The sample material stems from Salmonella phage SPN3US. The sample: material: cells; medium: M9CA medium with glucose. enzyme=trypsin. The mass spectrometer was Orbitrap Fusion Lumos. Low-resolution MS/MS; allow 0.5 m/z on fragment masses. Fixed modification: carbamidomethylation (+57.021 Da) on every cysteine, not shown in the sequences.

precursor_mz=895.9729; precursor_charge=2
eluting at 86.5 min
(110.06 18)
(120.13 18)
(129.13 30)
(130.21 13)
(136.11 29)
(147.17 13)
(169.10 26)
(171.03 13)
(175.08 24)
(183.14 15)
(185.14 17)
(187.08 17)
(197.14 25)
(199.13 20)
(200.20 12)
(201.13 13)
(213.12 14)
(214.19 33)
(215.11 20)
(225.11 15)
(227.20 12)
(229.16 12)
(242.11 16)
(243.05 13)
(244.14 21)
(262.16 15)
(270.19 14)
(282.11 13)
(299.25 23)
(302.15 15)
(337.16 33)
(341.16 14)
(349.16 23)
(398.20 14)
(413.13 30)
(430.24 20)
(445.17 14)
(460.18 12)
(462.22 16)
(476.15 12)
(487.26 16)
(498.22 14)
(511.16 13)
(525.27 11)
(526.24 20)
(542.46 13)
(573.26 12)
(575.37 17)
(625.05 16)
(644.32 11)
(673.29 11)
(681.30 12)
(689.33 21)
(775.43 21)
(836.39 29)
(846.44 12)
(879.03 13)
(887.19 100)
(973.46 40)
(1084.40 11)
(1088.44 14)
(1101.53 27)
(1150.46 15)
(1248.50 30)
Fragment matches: y1+ at 175.08, y2+ at 262.16, y3+ at 349.16, y4+ at 462.22, y5+ at 575.37, y6+ at 689.33, y7+ at 836.39, y8+ at 973.46, y8++ at 487.26, y9+ at 1101.53, y10+ at 1248.50, y10++ at 625.05, y11++ at 681.30, y13++ at 775.43, b2+ at 242.11, b3+ at 299.25, b4+ at 430.24, y2-H2O+ at 244.14, y4-NH3+ at 445.17, b2-NH3+ at 225.11, b3-NH3+ at 282.11, b4-NH3+ at 413.13, b5-H2O+ at 525.27, b5-NH3+ at 526.24, b6-NH3+ at 673.29, a2+ at 214.19, parent-H2O++ at 887.19, imm H at 110.06, imm F at 120.13
Peptide candidates:
  QIGMIFQHFNLLSSR (confidence 0.99)
Theoretical neutral mass: 1789.9298 Da | Error: +0.8 ppm | Cleavages seen: 13 of 14 | Measured neutral mass: 1789.931 Da